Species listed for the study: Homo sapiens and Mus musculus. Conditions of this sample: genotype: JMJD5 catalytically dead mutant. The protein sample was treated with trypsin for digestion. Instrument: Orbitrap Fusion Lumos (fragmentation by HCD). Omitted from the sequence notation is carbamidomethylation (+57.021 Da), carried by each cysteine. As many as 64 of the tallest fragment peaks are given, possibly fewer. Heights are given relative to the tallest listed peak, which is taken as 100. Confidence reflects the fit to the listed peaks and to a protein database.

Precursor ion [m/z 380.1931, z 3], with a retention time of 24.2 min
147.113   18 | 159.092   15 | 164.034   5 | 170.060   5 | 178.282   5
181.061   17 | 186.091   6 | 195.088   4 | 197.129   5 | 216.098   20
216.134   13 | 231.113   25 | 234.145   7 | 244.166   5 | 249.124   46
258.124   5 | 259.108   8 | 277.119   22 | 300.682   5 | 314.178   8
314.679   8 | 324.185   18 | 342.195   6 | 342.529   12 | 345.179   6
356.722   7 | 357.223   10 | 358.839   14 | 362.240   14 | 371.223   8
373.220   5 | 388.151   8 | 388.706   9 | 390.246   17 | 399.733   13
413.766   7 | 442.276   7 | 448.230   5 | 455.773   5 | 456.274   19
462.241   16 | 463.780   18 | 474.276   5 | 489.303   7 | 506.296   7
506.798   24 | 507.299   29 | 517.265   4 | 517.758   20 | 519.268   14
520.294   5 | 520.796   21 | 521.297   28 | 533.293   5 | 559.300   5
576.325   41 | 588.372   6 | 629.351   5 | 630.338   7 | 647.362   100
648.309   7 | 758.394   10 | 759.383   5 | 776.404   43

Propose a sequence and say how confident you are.
SQFEAWRSK
Est. probability: 0.99
Other possibilities: none close

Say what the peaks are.
147.113 -> y_1; 234.145 -> y_2; 390.246 -> y_3; 576.325 -> y_4; 647.362 -> y_5; 324.185 -> y_5++; 776.404 -> y_6; 388.706 -> y_6++; 462.241 -> y_7++; 216.098 -> b_2; 216.134 -> y_2-H2O; 373.220 -> y_3-NH3; 559.300 -> y_4-NH3; 629.351 -> y_5-H2O; 630.338 -> y_5-NH3; 758.394 -> y_6-H2O; 759.383 -> y_6-NH3; 517.265 -> y_8-H2O++; 517.758 -> y_8-NH3++; 249.124 -> internal FE-CO; 258.124 -> internal AW; 259.108 -> internal FE-H2O; 277.119 -> internal FE; 159.092 -> imm(W)

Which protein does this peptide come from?
PAX3- and PAX7-binding protein 1 (PAXBP1, Q9Y5B6, Homo sapiens), residues 600 to 608.

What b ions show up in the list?
b2.